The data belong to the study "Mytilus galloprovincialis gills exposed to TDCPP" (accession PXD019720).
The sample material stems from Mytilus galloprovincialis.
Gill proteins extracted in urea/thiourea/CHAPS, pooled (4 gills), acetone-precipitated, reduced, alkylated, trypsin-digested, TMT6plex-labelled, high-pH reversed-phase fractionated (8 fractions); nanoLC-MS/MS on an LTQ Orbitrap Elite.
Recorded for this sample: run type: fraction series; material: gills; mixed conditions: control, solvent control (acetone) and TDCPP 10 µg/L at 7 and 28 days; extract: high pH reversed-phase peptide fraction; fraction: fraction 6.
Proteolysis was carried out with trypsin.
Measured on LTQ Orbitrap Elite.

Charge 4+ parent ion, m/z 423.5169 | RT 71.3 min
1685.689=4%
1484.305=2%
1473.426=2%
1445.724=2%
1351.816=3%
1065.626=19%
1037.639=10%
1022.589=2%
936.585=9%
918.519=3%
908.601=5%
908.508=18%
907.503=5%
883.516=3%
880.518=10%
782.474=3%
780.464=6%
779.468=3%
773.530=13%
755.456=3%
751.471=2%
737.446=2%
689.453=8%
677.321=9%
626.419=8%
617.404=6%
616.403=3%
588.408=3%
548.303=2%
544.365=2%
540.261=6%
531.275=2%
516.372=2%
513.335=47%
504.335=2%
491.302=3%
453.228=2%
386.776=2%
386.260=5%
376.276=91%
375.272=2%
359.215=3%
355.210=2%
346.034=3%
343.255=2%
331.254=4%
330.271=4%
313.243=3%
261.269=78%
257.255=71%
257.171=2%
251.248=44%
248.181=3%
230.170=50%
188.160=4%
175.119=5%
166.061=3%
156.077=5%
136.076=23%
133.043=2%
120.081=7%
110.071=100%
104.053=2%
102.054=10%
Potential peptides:
* [TMT6plex]-SK[TMT6plex]VYELHK[TMT6plex]	99%
Modifications: a TMT 6/10/11-plex tag on the N-terminus, a TMT 6/10/11-plex tag on K2 and a TMT 6/10/11-plex tag on K8; Calculated monoisotopic mass: 1690.0386 Da; Precursor error: -0.1 ppm; Bonds covered: 5 of 7; From protein: Erythrocyte membrane protein band 4.1 (MGAL_10B088101, A0A8B6FT17); Residues: 351-358; Precursor neutral mass: 1690.038 Da; Residues the ladder does not order: S1-V3
Fragment assignments: 102.054 [immonium E] | 110.071 [immonium H] | 136.076 [immonium Y] | 230.170 [intact tag] | 257.171 [y_2^2+] | 376.276 [y_1] | 513.335 [y_2] | 626.419 [y_3] | 737.446 [y_4-18] | 755.456 [y_4] | 773.530 [b_3] | 908.601 [a_4] | 918.519 [y_5] | 936.585 [b_4] | 1037.639 [a_5] | 1065.626 [b_5]